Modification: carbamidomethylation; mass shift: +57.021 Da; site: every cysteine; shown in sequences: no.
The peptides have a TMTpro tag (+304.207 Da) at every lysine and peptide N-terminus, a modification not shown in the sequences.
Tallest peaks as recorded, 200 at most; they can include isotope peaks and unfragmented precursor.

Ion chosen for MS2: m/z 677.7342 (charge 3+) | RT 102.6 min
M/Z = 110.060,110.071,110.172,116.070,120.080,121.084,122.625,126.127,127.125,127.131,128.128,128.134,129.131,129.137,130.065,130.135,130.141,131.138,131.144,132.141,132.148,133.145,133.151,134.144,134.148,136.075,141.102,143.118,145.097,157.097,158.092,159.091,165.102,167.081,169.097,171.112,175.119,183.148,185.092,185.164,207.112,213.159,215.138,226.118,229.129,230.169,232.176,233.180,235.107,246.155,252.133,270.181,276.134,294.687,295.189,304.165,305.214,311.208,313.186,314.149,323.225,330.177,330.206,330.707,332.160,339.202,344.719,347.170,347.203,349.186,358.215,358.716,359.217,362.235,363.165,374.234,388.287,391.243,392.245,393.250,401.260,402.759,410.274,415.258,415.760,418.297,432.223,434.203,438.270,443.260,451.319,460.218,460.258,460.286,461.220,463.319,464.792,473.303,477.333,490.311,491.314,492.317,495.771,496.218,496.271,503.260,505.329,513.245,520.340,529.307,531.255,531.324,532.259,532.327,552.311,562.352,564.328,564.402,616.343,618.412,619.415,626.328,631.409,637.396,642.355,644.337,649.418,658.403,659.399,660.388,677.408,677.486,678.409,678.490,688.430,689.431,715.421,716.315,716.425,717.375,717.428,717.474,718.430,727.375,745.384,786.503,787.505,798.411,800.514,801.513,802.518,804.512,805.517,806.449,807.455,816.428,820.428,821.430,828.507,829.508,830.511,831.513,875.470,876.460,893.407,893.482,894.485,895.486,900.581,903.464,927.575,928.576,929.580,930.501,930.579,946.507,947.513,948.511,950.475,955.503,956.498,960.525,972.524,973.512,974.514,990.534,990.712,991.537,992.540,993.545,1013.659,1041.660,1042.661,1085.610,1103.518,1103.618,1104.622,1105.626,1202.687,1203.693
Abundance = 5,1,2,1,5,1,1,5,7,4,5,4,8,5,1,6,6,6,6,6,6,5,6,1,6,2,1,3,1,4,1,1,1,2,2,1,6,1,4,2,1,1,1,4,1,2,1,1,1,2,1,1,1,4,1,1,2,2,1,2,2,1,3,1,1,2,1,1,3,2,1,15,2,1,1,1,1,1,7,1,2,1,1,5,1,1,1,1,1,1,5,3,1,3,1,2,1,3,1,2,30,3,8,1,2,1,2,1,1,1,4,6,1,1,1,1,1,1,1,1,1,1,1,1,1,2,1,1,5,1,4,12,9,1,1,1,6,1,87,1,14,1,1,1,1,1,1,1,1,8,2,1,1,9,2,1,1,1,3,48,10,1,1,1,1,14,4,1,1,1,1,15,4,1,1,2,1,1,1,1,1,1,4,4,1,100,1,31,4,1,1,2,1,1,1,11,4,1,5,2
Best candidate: SVPAGIVIPSFQALTAR
Posterior probability: 0.99
PTMs: only the fixed ones
Molecular formula: C87[13C]7H156N22[15N]2O25
Intensity explained: 82%
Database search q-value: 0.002
From protein: Apolipoprotein B-100 (APOB, P04114)
Termini: one end was not made by the enzyme
Residues whose order the peaks leave open: P3-A4, F11-Q12
Identified fragments: F immonium = 120.080, F immonium M+1 = 121.084, reporter ion = 126.127, reporter ion = 127.125, reporter ion = 127.131, reporter ion = 128.128, reporter ion = 128.134, reporter ion = 129.131, reporter ion = 129.137, reporter ion = 130.135, reporter ion = 130.141, reporter ion = 131.138, reporter ion = 131.144, reporter ion = 132.141, reporter ion = 132.148, reporter ion = 133.145, reporter ion = 133.151, reporter ion = 134.144, reporter ion = 134.148, int. PA-28 = 141.102, int. GI-28 = 143.118, int. PS-28 = 157.097, y1-17 = 158.092, y3-18(2+) = 165.102, int. PS-18 = 167.081, int. PA = 169.097, int. GI = 171.112, y1 = 175.119, int. PS = 185.092, int. IV-28 = 185.164, int. SF-28 = 207.112, int. IV = 213.159, int. LT = 215.138, int. PAG = 226.118, y2-17 = 229.129, int. SF = 235.107, y2 = 246.155, int. GIV = 270.181, int. FQ = 276.134, cleaved tag = 305.214, int. QAL = 313.186, int. PSF-18 = 314.149, y3-17 = 330.177, int. PSF = 332.160, int. PAGI = 339.202, int. FQA = 347.170, y3 = 347.203, int. SFQ = 363.165, b1 = 392.245, b1 M+1 = 393.250, int. SFQA = 434.203, int. PAGIV = 438.270, y4-17 = 443.260, int. PSFQ = 460.218, int. FQAL = 460.258, y4 = 460.286, int. PSFQ M+1 = 461.220, a2 = 463.319, b2-18 = 473.303, b2 = 491.314, b2 M+1 = 492.317, y9(2+) = 495.771, y9(2+) M+1 = 496.271, int. PSFQA = 531.255, y5 = 531.324, int. PSFQA M+1 = 532.259, y5 M+1 = 532.327, y10(2+) = 552.311, a4 = 631.409, y6-17 = 642.355, int. PSFQAL = 644.337, b4 = 659.399, a5 = 688.430, a5 M+1 = 689.431, b5 = 716.425, b5 M+1 = 717.428, b5 M+2 = 718.430, a6 = 801.513, a6 M+1 = 802.518, y7 = 806.449, y7 M+1 = 807.455, b6 = 829.508, b6 M+1 = 830.511, b6 M+2 = 831.513, y8-18 = 875.470, y8-17 = 876.460, y8 = 893.482, y8 M+1 = 894.485, y8 M+2 = 895.486, a7 = 900.581, b7 = 928.576, b7 M+1 = 929.580, b7 M+2 = 930.579, y9-18 = 972.524, y9-17 = 973.512, y9-17 M+1 = 974.514, y9 = 990.534, y9 M+1 = 991.537, y9 M+2 = 992.540, y9 M+3 = 993.545, a8 = 1013.659, b8 = 1041.660, b8 M+1 = 1042.661, y10-18 = 1085.610, y10 = 1103.618, y10 M+1 = 1104.622, y10 M+2 = 1105.626, y11 = 1202.687, y11 M+1 = 1203.693

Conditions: Material from Homo sapiens was analysed. Digestion was done with trypsin. Acquisition: HCD on Orbitrap Exploris 480.